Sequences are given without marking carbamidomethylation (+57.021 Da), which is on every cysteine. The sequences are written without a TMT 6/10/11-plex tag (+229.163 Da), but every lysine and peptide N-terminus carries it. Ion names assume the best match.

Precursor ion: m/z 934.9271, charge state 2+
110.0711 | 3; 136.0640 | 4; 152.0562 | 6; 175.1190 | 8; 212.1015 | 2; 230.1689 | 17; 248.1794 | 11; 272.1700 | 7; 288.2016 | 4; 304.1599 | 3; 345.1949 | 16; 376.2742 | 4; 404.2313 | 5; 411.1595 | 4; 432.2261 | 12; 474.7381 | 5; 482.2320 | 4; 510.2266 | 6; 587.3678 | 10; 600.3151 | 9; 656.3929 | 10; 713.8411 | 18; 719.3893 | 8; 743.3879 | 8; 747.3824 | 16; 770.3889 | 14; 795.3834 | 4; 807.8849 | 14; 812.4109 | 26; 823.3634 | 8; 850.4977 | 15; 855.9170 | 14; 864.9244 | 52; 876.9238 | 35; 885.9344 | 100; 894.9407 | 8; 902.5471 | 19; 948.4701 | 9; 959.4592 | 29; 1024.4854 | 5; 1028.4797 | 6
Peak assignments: 885.93 [precursor-H3PO4²⁺] | 959.46 [b7] | 812.41 [y6-H3PO4] | 713.84 [y12-H3PO4²⁺] | 230.17 [whole tag] | 345.19 [b1] | 747.38 [b5] | 432.23 [b2] | 600.32 [b4] | 175.12 [y1] | 719.39 [a5] | 743.39 [y5] | 1028.48 [b8-H3PO4] | 1024.49 [y8-H3PO4] | 404.23 [a2] | 304.16 [y2]
First choice: DSPAFPDS[Phospho]PWRER (99%)
PTMs: phosphorylation on S8; Calculated monoisotopic mass: 1867.8457 Da; Error: -3.2 ppm; Matched intensity: 51%; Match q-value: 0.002; Protein match: Inner centromere protein (INCENP, Q9NQS7); Residues: 268-280; Species: Homo sapiens

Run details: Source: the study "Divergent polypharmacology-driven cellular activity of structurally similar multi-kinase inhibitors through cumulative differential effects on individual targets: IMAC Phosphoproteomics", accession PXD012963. Taxonomy: Homo sapiens. Sample details: strain: NCI-H1155; material: cells; health: lung cancer cell line; dose: 1 µM; time: 3 h; extract: IMAC phosphopeptide enrichment; tmt channels: DMSO vehicle, foretinib, cabozantinib (duplicates each). Digestion protease: trypsin. The instrument used was Q Exactive.